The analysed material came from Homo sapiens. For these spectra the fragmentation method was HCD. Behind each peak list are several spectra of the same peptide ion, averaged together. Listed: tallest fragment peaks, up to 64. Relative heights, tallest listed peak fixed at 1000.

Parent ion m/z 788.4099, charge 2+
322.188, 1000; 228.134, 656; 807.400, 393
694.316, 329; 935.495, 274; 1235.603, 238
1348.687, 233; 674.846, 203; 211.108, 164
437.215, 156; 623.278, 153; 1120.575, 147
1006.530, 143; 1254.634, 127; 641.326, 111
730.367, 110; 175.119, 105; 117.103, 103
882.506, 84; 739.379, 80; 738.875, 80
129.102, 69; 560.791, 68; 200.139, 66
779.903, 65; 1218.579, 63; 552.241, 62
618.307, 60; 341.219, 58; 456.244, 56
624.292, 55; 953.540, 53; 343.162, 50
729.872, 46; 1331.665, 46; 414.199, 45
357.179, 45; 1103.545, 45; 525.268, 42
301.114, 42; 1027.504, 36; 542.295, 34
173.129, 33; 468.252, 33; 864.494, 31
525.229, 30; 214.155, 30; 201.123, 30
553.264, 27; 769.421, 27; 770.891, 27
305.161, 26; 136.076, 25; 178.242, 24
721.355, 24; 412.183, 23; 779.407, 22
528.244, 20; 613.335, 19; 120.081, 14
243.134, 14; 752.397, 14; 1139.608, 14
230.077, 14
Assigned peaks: 120.081 [F immonium], 175.119 [y1], 200.139 [a2], 211.108 [b2-NH3], 228.134 [b2], 230.077 [int DN], 301.114 [int DNA], 305.161 [y2-NH3], 322.188 [y2], 341.219 [b3], 343.162 [int IDN], 357.179 [int QID], 414.199 [int IDNA], 437.215 [y3], 456.244 [b4], 468.252 [y8++], 552.241 [y4], 553.264 [b5-NH3], 560.791 [y10++], 613.335 [a6], 618.307 [y11++], 623.278 [y5], 641.326 [b6], 674.846 [y12++], 694.316 [y6], 729.872 [y13-H2O++], 730.367 [y13-NH3++], 738.875 [y13++], 739.379 [y13++ iso1], 752.397 [b7-NH3], 769.421 [b7], 779.407 [parent-H2O++], 779.903 [parent-NH3++], 807.400 [y7], 864.494 [b8-H2O], 882.506 [b8], 935.495 [y8], 953.540 [b9], 1006.530 [y9], 1103.545 [y10-NH3], 1120.575 [y10], 1139.608 [b11], 1218.579 [y11-NH3], 1235.603 [y11], 1254.634 [b12], 1331.665 [y12-NH3], 1348.687 [y12]
First choice: VQIDNAKLAADDFR, probability 99%
Modifications: none
Monoisotopic mass: 1574.8053 Da
Share of listed intensity explained: 91%
Residues whose order the peaks leave open: none